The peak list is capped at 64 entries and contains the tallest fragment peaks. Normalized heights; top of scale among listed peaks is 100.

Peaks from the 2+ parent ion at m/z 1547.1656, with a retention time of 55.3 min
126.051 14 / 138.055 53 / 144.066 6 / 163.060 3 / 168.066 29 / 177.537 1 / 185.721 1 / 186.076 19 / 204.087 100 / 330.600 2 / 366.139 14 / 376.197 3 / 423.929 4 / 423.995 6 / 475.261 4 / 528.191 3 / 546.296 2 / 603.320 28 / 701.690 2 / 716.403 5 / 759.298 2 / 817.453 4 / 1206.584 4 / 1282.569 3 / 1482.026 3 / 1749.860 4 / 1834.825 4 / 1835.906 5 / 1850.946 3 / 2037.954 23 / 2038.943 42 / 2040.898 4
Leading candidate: unknown
Precursor neutral mass: 3092.317 Da

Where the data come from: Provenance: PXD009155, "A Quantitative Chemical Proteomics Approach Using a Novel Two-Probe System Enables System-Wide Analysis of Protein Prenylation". Organisms in this study: Homo sapiens and Mus musculus. The peptides come from proteins digested with trypsin. What were the spectra measured on? Q Exactive.